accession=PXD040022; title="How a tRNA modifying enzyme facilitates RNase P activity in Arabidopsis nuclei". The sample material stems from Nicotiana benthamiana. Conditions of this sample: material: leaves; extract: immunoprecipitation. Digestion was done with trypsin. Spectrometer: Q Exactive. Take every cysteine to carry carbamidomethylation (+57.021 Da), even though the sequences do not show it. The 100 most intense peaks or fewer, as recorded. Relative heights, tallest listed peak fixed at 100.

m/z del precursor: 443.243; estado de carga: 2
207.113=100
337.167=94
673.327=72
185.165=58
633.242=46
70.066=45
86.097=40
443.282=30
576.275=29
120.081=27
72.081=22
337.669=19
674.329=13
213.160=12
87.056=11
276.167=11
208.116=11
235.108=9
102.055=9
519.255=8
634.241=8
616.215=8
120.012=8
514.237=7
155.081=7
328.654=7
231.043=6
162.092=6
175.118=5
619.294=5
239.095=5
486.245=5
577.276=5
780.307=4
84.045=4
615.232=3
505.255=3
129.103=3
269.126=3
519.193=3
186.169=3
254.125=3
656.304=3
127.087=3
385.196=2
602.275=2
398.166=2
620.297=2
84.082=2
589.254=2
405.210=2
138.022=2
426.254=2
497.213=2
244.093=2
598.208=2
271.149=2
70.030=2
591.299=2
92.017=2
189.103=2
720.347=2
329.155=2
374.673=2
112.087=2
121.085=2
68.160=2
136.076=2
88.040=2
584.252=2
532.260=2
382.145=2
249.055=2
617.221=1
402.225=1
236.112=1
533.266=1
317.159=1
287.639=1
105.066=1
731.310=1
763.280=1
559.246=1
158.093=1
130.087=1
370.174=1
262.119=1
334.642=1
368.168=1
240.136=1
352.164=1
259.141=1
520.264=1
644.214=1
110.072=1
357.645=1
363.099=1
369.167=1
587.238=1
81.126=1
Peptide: VIPGNETR
Confidence: 99%
Mods: none; Molecular formula: C37H64N12O13; Theoretical neutral mass: 884.4716 Da; Measured neutral mass: 884.471 Da; Residues whose order the peaks leave open: V1-I2
Matched peaks:
70.066  Imm-P
72.081  Imm-V
84.045  Imm-E-H2O
86.097  Imm-L/I
87.056  Imm-N
102.055  Imm-E
112.087  Imm-R-NH3
127.087  internal-PG-CO
155.081  internal-PG
158.093  y1-NH3
175.118  y1
185.165  a2
186.169  a2+i
213.160  b2
244.093  internal-NE
259.141  y2-NH3
269.126  internal-PGN
276.167  y2
328.654  y6-NH3^2
329.155  y6-NH3^2+i
337.167  y6^2
337.669  y6^2+i
385.196  y7-NH3^2
398.166  internal-PGNE
405.210  y3
519.255  y4
559.246  y5-NH3
576.275  y5
577.276  y5+i
656.304  y6-NH3
673.327  y6
674.329  y6+i